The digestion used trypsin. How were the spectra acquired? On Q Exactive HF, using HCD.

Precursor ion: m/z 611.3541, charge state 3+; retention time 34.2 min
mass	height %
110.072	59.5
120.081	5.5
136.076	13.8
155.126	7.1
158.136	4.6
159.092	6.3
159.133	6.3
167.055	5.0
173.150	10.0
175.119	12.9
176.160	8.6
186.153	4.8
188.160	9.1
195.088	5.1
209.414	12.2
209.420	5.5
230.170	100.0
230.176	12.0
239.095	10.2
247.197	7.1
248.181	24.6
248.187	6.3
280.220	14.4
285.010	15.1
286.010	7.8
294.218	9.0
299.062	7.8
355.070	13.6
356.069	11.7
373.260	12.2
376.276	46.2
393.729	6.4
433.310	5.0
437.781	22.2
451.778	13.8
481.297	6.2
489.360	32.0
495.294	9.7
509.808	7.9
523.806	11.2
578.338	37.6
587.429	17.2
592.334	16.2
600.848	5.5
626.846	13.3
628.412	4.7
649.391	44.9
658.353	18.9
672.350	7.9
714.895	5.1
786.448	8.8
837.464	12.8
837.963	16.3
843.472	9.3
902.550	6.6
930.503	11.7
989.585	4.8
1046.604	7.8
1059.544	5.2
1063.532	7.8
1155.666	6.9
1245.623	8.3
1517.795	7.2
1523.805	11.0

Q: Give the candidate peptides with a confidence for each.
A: [TMT6plex]-K[TMT6plex]WESGHC[Carbamidomethyl]LK[TMT6plex] (confidence 99%)

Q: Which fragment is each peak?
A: 230.170 intact tag, 110.072 immonium H, 376.276 y1, 649.391 y3, 489.360 y2, 587.429 b1, 592.334 b6(2+), 451.778 b3(2+), 930.503 y6, 523.806 b5(2+), 495.294 b4(2+), 843.472 y5, 294.218 b1(2+), 786.448 y4, 1245.623 y8, 672.350 b7(2+), 1046.604 b5, 902.550 b3, 393.729 y4(2+), 159.092 immonium W, 1059.544 y7, 989.585 b4

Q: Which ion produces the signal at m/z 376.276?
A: That peak, m/z 376.276, is y1: the last residue (K), charge 1+.

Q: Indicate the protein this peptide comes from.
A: Deoxyribonuclease TATDN1 (TATDN1, Q6P1N9), residues 247 to 255.

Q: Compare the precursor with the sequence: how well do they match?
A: Calculated m/z: 611.3534; error: +1.2 ppm.

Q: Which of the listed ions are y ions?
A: y1, y2, y3, y4, y5, y6, y7 and y8.